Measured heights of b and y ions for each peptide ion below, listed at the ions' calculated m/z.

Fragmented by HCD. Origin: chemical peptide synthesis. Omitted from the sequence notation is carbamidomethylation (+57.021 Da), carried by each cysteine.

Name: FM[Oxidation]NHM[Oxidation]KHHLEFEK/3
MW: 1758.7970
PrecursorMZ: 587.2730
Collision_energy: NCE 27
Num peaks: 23
147.11 67 y1
276.16 6 y2
295.11 18 b2
401.71 48 y6^2
411.18 3 b6^2
423.22 21 y3
470.24 42 y7^2
479.70 6 b7^2
546.21 9 b4
548.23 21 b8^2
552.27 12 y4
604.78 12 b9^2
607.80 15 y9^2
665.35 33 y5
669.30 27 b10^2
676.33 33 y10^2
733.35 76 y11^2
742.83 24 b11^2
802.41 30 y6
806.87 12 y12^2
807.35 100 b12^2
821.34 9 b6
939.47 6 y7

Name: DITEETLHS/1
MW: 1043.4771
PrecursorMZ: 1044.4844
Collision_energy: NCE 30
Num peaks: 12
229.12 11 b2
243.11 100 y2
330.17 11 b3
356.19 30 y3
457.24 22 y4
459.21 17 b4
586.28 14 y5
588.25 22 b5
689.30 38 b6
802.38 8 b7
816.37 7 y7
939.44 28 b8

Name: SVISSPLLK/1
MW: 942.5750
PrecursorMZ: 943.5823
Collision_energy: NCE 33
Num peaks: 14
147.11 5 y1
187.11 19 b2
260.20 27 y2
300.19 17 b3
373.28 6 y3
387.22 7 b4
470.33 100 y4
474.26 4 b5
557.37 18 y5
571.31 5 b6
644.40 22 y6
684.39 6 b7
757.48 9 y7
797.48 2 b8

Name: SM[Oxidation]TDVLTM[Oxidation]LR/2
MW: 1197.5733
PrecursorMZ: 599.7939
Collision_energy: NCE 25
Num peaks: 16
175.12 5 y1
235.07 60 b2
288.20 6 y2
336.12 14 b3
435.24 9 y3
451.15 20 b4
482.76 1 y8^2
536.29 39 y4
550.22 14 b5
556.28 5 y9^2
649.37 63 y5
663.30 6 b6
748.44 27 y6
764.35 2 b7
863.47 32 y7
964.51 100 y8

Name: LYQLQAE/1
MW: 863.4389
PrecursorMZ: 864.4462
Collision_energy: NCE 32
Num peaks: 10
148.06 8 y1
219.10 4 y2
277.15 31 b2
347.16 9 y3
405.21 100 b3
460.24 4 y4
518.30 16 b4
588.30 1 y5
646.36 4 b5
717.39 3 b6

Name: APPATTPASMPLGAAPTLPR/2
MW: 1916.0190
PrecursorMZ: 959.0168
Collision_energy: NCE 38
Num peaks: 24
169.10 47 b2
175.12 5 y1
266.15 38 b3
272.17 14 y2
337.19 12 b4
385.26 4 y3
438.23 6 b5
539.28 6 b6
583.36 18 y5
654.39 8 y6
707.37 1 b8
725.43 4 y7
782.45 9 y8
895.54 4 y9
923.50 13 y19^2
992.59 57 y10
1123.63 9 y11
1210.66 13 y12
1281.70 8 y13
1378.75 100 y14
1479.80 12 y15
1580.85 9 y16
1651.88 4 y17
1748.94 12 y18